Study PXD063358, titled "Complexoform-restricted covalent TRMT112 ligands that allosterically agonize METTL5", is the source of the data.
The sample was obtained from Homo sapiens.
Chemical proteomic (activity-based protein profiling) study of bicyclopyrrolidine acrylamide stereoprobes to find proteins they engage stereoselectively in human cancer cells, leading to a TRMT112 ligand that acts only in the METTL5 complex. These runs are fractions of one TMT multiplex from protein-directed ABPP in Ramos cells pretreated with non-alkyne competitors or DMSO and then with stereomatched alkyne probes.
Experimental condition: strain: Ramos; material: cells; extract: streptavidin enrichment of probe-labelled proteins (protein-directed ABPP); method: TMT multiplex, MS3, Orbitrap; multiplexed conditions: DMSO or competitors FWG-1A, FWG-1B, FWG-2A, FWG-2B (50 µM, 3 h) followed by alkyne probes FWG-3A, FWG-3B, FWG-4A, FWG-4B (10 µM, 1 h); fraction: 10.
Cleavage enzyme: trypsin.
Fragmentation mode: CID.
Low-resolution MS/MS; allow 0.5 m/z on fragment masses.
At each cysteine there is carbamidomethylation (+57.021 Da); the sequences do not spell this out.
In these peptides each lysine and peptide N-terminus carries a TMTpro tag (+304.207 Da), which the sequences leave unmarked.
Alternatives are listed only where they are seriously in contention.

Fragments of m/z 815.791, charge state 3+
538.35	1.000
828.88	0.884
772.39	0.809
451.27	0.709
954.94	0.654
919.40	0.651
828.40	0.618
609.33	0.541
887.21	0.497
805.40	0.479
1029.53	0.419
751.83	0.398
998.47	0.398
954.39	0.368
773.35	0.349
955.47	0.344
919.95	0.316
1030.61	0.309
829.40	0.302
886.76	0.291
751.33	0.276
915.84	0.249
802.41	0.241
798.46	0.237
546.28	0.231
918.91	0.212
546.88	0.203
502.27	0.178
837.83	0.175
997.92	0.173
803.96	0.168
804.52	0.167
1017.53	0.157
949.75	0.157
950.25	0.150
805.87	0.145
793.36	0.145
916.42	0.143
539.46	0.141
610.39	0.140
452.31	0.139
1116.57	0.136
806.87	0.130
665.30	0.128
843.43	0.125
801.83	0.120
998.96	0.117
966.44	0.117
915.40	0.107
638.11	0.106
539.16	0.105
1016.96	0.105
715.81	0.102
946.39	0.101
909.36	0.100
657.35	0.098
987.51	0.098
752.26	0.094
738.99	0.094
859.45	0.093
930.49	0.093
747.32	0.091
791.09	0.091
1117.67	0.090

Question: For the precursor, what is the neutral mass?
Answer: 2444.351 Da, where the mass equals 3 times (m/z − 1.00728).

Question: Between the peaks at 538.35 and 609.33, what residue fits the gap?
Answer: Measured gap 70.98 versus residue mass 71.04: a match to alanine (A).

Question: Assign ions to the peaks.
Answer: 451.27 y1 +K, 538.35 y2 +S, 609.33 y3 +A, 772.39 y4 +Y, 843.43 y5 +A, 665.30 y9++, 950.25 y15++, 859.45 b5, 930.49 b6 +A, 1029.53 b7 +V, 1116.57 b8 +S, 715.81 b10++ +WQ, 751.83 b11++ +A, 802.41 b12++ +T, 919.40 b14++ +AY, 954.94 b15++ +A, 828.40 b13-H2O++, 998.47 b16++ or y7-NH3, 452.31 y1 isotope, 539.16 y2 isotope, 610.39 y3 isotope, 773.35 y4 isotope, 1030.61 b7 isotope, 1117.67 b8 isotope

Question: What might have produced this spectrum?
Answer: EIAQLAVSWQATAYASK
Est. probability: 99%
Other contenders: none close

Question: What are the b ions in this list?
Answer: b5, b6, b7, b8, b10, b11, b12, b14 and b15.